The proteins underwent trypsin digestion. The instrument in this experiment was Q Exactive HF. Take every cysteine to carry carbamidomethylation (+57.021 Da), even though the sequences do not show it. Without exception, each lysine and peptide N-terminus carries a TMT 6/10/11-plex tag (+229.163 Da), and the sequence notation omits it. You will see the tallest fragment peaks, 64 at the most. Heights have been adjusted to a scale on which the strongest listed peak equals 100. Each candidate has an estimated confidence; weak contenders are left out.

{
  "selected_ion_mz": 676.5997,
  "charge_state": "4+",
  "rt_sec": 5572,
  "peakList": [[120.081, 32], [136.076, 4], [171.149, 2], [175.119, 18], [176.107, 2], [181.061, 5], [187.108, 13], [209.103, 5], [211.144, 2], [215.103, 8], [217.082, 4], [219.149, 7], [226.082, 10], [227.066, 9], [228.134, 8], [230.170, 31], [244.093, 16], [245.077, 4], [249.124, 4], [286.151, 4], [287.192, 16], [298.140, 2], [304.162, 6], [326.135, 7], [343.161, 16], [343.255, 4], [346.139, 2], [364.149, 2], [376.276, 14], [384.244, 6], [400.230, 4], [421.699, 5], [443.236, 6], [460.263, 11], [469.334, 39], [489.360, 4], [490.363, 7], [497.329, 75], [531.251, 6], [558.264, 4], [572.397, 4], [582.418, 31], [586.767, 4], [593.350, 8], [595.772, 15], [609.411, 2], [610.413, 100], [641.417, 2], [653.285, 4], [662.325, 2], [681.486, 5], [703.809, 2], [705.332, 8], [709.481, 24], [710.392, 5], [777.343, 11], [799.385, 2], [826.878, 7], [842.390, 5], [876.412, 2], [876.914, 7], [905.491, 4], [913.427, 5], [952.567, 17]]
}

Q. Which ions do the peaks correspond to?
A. y1 at 175.119, y2 at 304.162, y3 at 460.263, y8^2 at 531.251, y9^2 at 595.772, y10^2 at 653.285, y11^2 at 703.809, y12^2 at 777.343, y13^2 at 826.878, y14^2 at 876.412, b1 at 287.192, b2 at 384.244, b3 at 497.329, b4 at 610.413, b5 at 709.481, b7 at 952.567, y2-H2O at 286.151, y3-NH3 at 443.236, y4-NH3 at 558.264, y5-NH3 at 705.332, y6-NH3 at 842.390, y6-NH3^2 at 421.699, y7-NH3 at 913.427, y9-H2O^2 at 586.767, a3 at 469.334, a4 at 582.418, a5 at 681.486, internal DV-CO at 187.108, internal AH at 209.103, internal PL at 211.144, internal DV at 215.103, internal TD at 217.082, internal DE-H2O at 227.066, internal VQ at 228.134, internal QD at 244.093, internal DE at 245.077, internal FT at 249.124, internal VQD at 343.161, internal FTD-H2O at 346.139, internal FTD at 364.149, immonium F at 120.081, tag ion at 230.170

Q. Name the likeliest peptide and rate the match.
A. GPLLVQDVVFTDEMAHFDRER [99%]

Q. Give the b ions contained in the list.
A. b1, b2, b3, b4, b5 and b7.